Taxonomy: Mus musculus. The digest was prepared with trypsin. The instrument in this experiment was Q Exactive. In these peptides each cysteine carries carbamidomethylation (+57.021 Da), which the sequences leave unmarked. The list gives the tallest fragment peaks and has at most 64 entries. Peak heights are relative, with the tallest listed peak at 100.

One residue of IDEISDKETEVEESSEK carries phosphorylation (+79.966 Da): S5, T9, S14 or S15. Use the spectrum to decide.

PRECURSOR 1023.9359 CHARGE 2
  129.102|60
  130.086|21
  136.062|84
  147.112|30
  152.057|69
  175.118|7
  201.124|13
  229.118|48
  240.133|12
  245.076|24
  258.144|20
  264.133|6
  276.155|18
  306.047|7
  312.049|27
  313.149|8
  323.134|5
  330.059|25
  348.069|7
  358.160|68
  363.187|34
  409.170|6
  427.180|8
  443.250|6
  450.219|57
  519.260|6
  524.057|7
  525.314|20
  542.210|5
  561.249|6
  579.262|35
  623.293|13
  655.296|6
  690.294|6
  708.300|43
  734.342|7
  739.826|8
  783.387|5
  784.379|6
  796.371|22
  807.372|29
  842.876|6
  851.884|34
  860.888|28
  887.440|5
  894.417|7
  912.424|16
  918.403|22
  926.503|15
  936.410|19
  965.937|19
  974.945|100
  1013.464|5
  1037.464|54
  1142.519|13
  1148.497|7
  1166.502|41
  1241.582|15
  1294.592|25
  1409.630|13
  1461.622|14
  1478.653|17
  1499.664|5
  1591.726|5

The observation of y9+ at 1037.464, y10+ at 1166.502 and y11+ at 1294.592 is consistent with S5 and inconsistent with T9. Take y4+ at 450.219, y6+ at 708.300 and y9+ at 1037.464: this evidence fits S5 and not S14. y4+ at 450.219, y6+ at 708.300 and y9+ at 1037.464: consistent with S5, not with S15. The site turns out to be S5: IDEIS[Phospho]DKETEVEESSEK.

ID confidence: high
What each peak is: 129.102: y1-H2O+; 130.086: y1-NH3+; 147.112: y1+; 201.124: a2+; 229.118: b2+; 245.076: int(DE); 258.144: y2-H2O+; 276.155: y2+; 358.160: b3+; 363.187: y3+; 450.219: y4+; 561.249: y5-H2O+; 579.262: y5+; 655.296: b6-H3PO4+; 690.294: y6-H2O+; 708.300: y6+; 739.826: y13-H3PO4++; 783.387: b7-H3PO4+; 796.371: y14-H3PO4++; 807.372: y7+; 860.888: y15-H3PO4++; 912.424: b8-H3PO4+; 918.403: y8-H2O+; 936.410: y8+; 974.945: precursor-H3PO4++; 1037.464: y9+; 1142.519: b10-H3PO4+; 1148.497: y10-H2O+; 1166.502: y10+; 1241.582: b11-H3PO4+; 1294.592: y11+; 1409.630: y12+; 1478.653: y13-H3PO4+; 1499.664: b13-H3PO4+; 1591.726: y14-H3PO4+